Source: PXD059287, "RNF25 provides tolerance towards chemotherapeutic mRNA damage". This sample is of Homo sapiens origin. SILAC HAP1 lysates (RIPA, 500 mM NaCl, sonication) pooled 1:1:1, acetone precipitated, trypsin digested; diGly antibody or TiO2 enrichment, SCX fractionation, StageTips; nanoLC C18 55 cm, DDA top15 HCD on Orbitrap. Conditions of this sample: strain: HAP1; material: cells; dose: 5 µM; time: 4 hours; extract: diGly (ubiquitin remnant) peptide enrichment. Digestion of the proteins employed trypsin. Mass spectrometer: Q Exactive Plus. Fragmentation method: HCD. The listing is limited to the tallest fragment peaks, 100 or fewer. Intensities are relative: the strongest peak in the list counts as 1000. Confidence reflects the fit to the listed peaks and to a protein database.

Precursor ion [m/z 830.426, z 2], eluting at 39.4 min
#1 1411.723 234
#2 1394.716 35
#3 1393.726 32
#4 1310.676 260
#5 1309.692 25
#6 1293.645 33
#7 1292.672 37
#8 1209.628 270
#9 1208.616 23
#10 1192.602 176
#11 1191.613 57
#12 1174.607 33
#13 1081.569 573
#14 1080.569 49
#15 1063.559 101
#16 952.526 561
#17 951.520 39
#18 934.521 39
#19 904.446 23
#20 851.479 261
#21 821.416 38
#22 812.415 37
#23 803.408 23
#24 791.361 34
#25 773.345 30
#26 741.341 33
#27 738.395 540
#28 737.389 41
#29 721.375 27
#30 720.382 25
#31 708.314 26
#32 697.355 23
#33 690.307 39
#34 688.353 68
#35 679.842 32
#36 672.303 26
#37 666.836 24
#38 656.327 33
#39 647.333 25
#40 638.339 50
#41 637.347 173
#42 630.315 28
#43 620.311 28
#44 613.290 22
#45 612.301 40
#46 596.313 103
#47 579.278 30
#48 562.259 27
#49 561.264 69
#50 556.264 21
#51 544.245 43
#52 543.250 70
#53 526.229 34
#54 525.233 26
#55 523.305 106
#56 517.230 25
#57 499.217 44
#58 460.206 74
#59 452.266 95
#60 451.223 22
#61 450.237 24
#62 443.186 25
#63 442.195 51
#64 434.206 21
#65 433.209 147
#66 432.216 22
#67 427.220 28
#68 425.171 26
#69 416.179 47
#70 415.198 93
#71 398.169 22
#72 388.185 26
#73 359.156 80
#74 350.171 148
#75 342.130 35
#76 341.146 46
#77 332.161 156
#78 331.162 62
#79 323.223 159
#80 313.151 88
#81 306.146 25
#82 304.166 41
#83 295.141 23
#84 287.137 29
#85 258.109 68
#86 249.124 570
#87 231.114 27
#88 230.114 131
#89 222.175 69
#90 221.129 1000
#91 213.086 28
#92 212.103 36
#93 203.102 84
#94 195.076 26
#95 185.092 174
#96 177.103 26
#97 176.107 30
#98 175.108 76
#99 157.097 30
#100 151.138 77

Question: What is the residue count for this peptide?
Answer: Length: 15 residues.

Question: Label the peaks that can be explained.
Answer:
  221.129 a2
  1081.569 y10
  249.124 b2
  952.526 y9
  738.395 y7
  1209.628 y11
  851.479 y8
  1310.676 y12
  1411.723 y13
  1192.602 y11-NH3
  185.092 int TT-H2O
  637.347 y6
  323.223 y3
  332.161 b3-H2O
  350.171 b3
  433.209 b4-H2O
  230.114 int TQ
  523.305 y5
  596.313 y11-H2O(2+)
  1063.559 y10-H2O
  452.266 y4
  313.151 int TTQ-H2O
  203.102 int TT
  359.156 int TQE
  151.138 y1
  175.108 int TT-CO
  460.206 int TTQE
  222.175 y2
  561.264 b5-H2O
  258.109 int QE
  331.162 int TTQ
  1191.613 y11-H2O
  416.179 int TNAE
  341.146 int TQE-H2O
  934.521 y9-H2O
  690.307 b6-H2O
  821.416 parent-H2O(2+)
  1292.672 y12-H2O
  212.103 int TQ-H2O
  791.361 b7-H2O
  1293.645 y12-NH3
  1393.726 y13-H2O
  579.278 b5
  287.137 int TNA
  231.114 b2-H2O
  708.314 b6
  720.382 y7-H2O
  647.333 y12-NH3(2+)
  904.446 b8-H2O
  697.355 y13-H2O(2+)
  451.223 b4

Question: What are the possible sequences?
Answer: TFTTQETITNAETAK[Label:2H(4)] (prob. 99%)

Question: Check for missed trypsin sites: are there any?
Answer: There are none.

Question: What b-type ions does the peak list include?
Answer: b2, b3, b4, b5 and b6.